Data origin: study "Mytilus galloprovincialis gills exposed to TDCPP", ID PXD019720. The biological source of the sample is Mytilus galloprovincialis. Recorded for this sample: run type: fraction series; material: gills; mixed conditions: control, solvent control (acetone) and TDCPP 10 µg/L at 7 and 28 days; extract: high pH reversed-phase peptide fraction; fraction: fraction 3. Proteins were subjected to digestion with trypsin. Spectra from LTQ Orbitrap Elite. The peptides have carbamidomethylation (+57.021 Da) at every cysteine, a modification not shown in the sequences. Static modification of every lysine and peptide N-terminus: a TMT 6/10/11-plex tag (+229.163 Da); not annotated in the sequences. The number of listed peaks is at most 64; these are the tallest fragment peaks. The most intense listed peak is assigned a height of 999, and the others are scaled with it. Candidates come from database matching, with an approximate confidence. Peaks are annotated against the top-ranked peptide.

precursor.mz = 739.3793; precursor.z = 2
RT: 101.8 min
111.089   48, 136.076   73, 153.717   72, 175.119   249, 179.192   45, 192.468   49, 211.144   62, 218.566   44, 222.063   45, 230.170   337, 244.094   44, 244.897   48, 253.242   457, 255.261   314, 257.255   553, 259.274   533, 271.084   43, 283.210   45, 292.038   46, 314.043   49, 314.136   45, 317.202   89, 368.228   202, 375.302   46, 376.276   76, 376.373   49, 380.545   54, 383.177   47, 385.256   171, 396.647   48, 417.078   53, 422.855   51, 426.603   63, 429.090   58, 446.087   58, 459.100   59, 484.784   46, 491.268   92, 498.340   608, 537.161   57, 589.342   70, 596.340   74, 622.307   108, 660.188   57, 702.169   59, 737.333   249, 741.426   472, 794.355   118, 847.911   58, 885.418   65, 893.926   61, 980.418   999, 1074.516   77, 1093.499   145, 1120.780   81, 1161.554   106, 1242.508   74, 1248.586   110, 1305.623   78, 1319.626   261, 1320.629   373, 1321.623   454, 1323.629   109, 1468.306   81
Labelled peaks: 175.119 y1 +R; 385.256 y3 +PL; 498.340 y4 +I; 741.426 y7 +GAD; 1074.516 y10 +SMD; 1161.554 y11 +S; 317.202 b1 +S; 491.268 b3 +SS; 622.307 b4 +M; 737.333 b5 +D; 794.355 b6 +G; 980.418 b8 +AD; 1093.499 b9 +I; 368.228 y3-NH3; 596.340 y5-NH3; 244.094 internal-DGA; 230.170 cleaved tag
Best hit: SSSMDGADIPLR (near certain)
PTMs: only the fixed ones | Formula: C58[13C]4H105N16[15N]O22S | Calculated mass: 1476.7445 Da | Cleavages seen: 9 of 11 | Source protein: Uncharacterized protein (MGAL_10B087404, A0A8B6FSV1) | Location: 309-320 | Organism: Mytilus galloprovincialis | Stretches of unproven order: A7-D8, P10-L11